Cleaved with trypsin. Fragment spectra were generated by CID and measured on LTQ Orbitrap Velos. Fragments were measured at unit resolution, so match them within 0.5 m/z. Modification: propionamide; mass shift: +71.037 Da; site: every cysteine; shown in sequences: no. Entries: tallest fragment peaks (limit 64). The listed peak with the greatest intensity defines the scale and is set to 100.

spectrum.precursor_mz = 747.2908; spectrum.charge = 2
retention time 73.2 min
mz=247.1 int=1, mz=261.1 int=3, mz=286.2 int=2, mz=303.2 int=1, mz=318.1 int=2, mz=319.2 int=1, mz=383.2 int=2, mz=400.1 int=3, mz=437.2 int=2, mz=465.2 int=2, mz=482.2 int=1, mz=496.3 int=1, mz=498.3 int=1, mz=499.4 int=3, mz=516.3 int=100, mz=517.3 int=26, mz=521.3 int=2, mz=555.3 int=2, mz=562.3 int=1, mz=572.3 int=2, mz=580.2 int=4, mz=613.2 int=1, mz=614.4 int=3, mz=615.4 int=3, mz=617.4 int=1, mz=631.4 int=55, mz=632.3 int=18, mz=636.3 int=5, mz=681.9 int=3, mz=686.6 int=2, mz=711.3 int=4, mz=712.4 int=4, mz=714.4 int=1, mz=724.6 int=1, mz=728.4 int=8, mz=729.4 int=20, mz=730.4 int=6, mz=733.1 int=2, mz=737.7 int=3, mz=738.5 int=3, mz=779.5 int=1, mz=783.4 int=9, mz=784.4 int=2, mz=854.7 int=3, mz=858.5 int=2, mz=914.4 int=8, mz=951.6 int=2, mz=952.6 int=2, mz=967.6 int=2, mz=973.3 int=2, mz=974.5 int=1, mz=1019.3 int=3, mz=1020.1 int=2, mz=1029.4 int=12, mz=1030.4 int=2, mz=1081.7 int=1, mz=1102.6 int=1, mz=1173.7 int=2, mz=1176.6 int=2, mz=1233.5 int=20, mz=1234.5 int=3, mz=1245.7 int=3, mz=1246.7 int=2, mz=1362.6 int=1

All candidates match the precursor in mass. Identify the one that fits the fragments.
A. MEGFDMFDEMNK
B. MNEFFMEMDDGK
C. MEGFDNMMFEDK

Candidate A, MEGFDMFDEMNK.

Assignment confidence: 99%
Fragment ions: 521.3 (y4) | 636.3 (y5) | 783.4 (y6) | 914.4 (y7) | 1029.4 (y8) | 1176.6 (y9) | 1233.5 (y10) | 681.9 (y11(2+)) | 318.1 (b3) | 580.2 (b5) | 711.3 (b6) | 973.3 (b8) | 784.4 (y6 isotope) | 974.5 (b8 isotope) | 1030.4 (y8 isotope) | 1234.5 (y10 isotope)